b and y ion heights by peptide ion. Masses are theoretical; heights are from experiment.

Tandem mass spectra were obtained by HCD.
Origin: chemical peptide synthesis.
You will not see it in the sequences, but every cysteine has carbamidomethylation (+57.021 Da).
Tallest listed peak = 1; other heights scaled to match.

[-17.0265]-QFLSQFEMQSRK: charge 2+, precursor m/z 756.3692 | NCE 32
147.113 (0.050) = y(1)
259.108 (0.070) = b(2)
303.214 (0.080) = y(2)
372.192 (0.620) = b(3)
389.697 (0.010) = y(6) 2+
390.246 (0.250) = y(3)
459.224 (0.350) = b(4)
463.232 (0.110) = y(7) 2+
527.261 (0.110) = y(8) 2+
570.777 (0.400) = y(9) 2+
587.282 (0.100) = b(5)
627.319 (0.110) = y(10) 2+
649.345 (0.610) = y(5)
734.351 (0.130) = b(6)
778.388 (0.700) = y(6)
863.393 (0.030) = b(7)
925.456 (1.000) = y(7)
994.434 (0.020) = b(8)
1053.515 (0.260) = y(8)
1140.547 (0.350) = y(9)
1253.631 (0.020) = y(10)
1365.626 (0.020) = b(11)

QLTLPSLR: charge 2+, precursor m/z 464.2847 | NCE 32
175.119 (0.090) = y(1)
236.648 (0.100) = y(4) 2+
242.150 (0.050) = b(2)
288.203 (0.020) = y(2)
343.198 (0.020) = b(3)
375.235 (0.050) = y(3)
472.288 (1.000) = y(4)
585.372 (0.150) = y(5)
686.420 (0.640) = y(6)
799.504 (0.050) = y(7)

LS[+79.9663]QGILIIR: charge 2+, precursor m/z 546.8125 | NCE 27
175.119 (0.160) = y(1)
281.090 (0.120) = b(2)
288.203 (0.270) = y(2)
401.287 (0.340) = y(3)
406.771 (0.050) = y(7) 2+
466.170 (0.030) = b(4)
514.371 (1.000) = y(4)
579.254 (0.020) = b(5)
627.455 (0.170) = y(5)
684.477 (0.810) = y(6)
812.535 (0.220) = y(7)
979.534 (0.110) = y(8)

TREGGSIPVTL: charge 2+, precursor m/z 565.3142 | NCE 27
132.102 (0.060) = y(1)
233.150 (0.620) = y(2)
351.182 (0.020) = b(7) 2+
399.709 (0.270) = b(8) 2+
429.271 (0.400) = y(4)
449.243 (0.050) = b(9) 2+
499.767 (0.160) = b(10) 2+
588.274 (0.040) = b(6)
701.358 (1.000) = b(7)
897.479 (0.700) = b(9)
998.527 (0.070) = b(10)

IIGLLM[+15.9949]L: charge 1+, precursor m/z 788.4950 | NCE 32
227.175 (0.230) = b(2)
279.137 (0.560) = y(2)
284.197 (1.000) = b(3)
392.221 (0.470) = y(3)
397.281 (0.500) = b(4)
510.365 (0.080) = b(5)
562.327 (0.070) = y(5)
657.400 (0.080) = b(6)

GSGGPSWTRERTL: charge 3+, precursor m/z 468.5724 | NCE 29
145.061 (0.110) = b(2)
202.082 (0.010) = b(3)
259.104 (0.020) = b(4)
388.225 (0.020) = y(6) 2+
481.264 (0.030) = y(7) 2+
524.780 (0.080) = y(8) 2+
573.307 (0.330) = y(9) 2+
601.817 (0.240) = y(10) 2+
630.328 (1.000) = y(11) 2+